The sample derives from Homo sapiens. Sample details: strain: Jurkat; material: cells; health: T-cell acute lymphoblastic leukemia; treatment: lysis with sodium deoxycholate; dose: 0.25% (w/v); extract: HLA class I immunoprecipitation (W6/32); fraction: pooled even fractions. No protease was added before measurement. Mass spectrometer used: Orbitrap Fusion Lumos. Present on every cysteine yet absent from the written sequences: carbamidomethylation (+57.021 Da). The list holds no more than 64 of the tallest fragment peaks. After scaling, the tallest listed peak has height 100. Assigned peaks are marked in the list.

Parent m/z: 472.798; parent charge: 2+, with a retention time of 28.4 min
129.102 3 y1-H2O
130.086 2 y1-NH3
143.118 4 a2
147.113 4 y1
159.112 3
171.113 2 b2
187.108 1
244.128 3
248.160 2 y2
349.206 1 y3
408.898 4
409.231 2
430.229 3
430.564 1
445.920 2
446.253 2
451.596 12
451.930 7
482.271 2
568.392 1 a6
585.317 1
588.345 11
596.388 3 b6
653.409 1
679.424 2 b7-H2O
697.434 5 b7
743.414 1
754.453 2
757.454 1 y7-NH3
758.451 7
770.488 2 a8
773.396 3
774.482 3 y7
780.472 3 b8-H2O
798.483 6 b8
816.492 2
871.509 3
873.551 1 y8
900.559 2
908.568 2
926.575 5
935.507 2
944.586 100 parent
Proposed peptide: AVIRGVTTK
ID confidence: 98%
Also possible: none
Modifications: none; Chemical formula: C41H77N13O12; Calculated monoisotopic mass: 943.5815 Da; Intensity explained: 63%; Species: Homo sapiens; Measured neutral mass: 943.581 Da